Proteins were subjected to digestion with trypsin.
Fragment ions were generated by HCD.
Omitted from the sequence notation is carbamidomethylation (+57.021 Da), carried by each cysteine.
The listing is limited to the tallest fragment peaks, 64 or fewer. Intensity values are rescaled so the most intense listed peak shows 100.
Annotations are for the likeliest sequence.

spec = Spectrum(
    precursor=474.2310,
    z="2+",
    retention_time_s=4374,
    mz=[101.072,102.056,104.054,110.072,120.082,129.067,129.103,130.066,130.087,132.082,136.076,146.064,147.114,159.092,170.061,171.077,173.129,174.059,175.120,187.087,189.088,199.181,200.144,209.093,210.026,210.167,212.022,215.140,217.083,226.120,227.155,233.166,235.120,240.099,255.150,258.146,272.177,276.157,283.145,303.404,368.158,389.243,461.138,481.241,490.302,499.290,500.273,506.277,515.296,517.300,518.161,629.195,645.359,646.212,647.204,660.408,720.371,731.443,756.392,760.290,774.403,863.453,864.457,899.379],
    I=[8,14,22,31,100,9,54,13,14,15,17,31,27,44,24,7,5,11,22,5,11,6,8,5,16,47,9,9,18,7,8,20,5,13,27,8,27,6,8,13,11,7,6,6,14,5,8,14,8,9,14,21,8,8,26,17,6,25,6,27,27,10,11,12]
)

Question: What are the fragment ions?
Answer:
ion	m/z
y1 +K	147.114
y2 +E	276.157
y3 +L	389.243
y4 +Q	517.300
y5 +Q	645.359
y6 +E	774.403
b1 +[Acetyl]-M	174.059
y1-H2O	129.103
y1-NH3	130.087
y2-H2O	258.146
y4-H2O	499.290
y4-NH3	500.273
y6-H2O	756.392
a1	146.064
immonium Q	101.072
immonium E	102.056
immonium M	104.054

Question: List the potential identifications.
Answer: [Acetyl]-MEQQLEK (prob. 99%)

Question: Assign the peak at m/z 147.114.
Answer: The annotation at m/z 147.114 is y1, which stands for the last residue (K), charge 1+.

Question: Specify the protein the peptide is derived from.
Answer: Late endosomal/lysosomal adaptor and MAPK and MTOR activator 5 (Lamtor5, O96824), residues 1 to 7.

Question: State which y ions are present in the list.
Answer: y1, y2, y3, y4, y5 and y6.

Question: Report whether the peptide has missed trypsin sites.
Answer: Zero.